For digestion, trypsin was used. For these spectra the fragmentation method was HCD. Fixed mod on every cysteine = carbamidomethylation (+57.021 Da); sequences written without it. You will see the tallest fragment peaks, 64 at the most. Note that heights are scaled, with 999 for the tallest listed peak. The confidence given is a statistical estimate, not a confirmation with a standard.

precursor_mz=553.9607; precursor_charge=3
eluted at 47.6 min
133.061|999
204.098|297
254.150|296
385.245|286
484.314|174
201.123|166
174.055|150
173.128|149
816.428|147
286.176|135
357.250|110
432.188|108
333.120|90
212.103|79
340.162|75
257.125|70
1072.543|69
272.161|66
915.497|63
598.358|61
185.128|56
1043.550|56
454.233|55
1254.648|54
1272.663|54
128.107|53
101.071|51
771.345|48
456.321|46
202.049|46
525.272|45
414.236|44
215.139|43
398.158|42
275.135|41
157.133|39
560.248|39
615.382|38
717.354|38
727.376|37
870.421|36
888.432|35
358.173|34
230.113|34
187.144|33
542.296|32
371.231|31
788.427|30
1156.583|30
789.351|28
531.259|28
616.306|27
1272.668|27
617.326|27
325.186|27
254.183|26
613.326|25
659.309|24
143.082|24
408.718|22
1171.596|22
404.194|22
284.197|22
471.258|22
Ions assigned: 133.061: y1, 204.098: y2, 275.135: y3, 617.326: y6, 201.123: b2, 272.161: b3, 385.245: b4, 484.314: b5, 598.358: b6, 816.428: b7, 915.497: b8, 1043.550: b9, 1272.663: b11, 257.125: y3-H2O, 471.258: y5-H2O, 727.376: y7-H2O, 254.150: b3-H2O, 1254.648: b11-H2O, 173.128: a2, 357.250: a4, 456.321: a5, 788.427: a7, 143.082: internal-AA, 157.133: internal-AL-CO, 185.128: internal-AL, 187.144: internal-TL-CO, 212.103: internal-QT-H2O, 215.139: internal-TL, 230.113: internal-QT, 284.197: internal-ALV, 286.176: internal-TAL, 333.120: internal-NW(diox), 340.162: internal-QQT-H2O, 358.173: internal-QQT, 414.236: internal-QTLA, 432.188: internal-VNW(diox), 531.259: internal-VNW(diox)V, 560.248: internal-NW(diox)VQ, 101.071: imm Q
What it could be:
- VTALVNW(diox)VQQTLAAN - 90%
Precursor mass error: -1.5 ppm | Matched intensity: 81% | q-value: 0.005 | Order not shown by the fragments: V1-T2, Q10-T11